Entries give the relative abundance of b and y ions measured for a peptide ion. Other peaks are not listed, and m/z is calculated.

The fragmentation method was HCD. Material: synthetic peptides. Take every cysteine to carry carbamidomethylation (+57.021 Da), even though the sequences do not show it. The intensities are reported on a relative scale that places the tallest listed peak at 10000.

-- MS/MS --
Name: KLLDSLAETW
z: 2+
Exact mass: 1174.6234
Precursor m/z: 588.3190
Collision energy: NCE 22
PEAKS
(205.097 7300) y1;
(242.186 100) b2;
(306.145 7202) y2;
(355.270 600) b3;
(435.187 600) y3;
(435.750 300) b8^2;
(470.297 500) b4;
(486.274 1000) b9^2;
(506.225 400) y4;
(557.329 400) b5;
(619.309 200) y5;
(670.413 1200) b6;
(741.451 2000) b7;
(821.368 200) y7;
(870.493 8599) b8;
(934.452 100) y8;
(971.541 10000) b9

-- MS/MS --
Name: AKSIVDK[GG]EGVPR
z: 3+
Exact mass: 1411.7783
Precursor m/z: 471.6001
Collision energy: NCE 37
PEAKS
(175.119 1700) y1;
(200.139 2100) b2;
(272.172 5098) y2;
(287.171 900) b3;
(371.240 1000) y3;
(400.225 500) y6^2;
(400.255 200) b4;
(428.262 10000) y4;
(457.738 200) y7^2;
(499.324 400) b5;
(557.304 6201) y5;
(614.351 600) b6;
(799.442 1300) y6;
(914.469 1899) y7;
(1013.537 2100) y8

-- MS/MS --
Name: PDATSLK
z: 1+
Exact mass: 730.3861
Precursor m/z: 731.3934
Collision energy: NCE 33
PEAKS
(147.113 6201) y1;
(213.087 7100) b2;
(260.197 2000) y2;
(284.124 7402) b3;
(347.229 6401) y3;
(385.172 5000) b4;
(448.277 4099) y4;
(472.204 4299) b5;
(519.314 10000) y5;
(585.288 2100) b6

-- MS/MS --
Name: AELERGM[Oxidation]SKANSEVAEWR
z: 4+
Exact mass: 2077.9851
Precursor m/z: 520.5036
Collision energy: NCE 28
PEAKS
(175.119 300) y1;
(201.087 2900) b2;
(281.143 500) y4^2;
(330.677 300) y5^2;
(361.198 2800) y2;
(473.889 200) b13^3;
(490.241 2100) y3;
(546.267 300) y14^3;
(561.278 5400) y4;
(589.281 1300) y15^3;
(595.302 100) y10^2;
(599.315 100) b5;
(602.293 400) b11^2;
(626.976 10000) y16^3;
(645.809 600) b12^2;
(660.346 2500) y5;
(669.990 2400) y17^3;
(710.330 2500) b13^2;
(759.865 800) b14^2;
(789.389 200) y6;
(803.372 300) b7;
(876.421 400) y7;
(890.404 200) b8;
(990.464 300) y8;
(1061.501 200) y9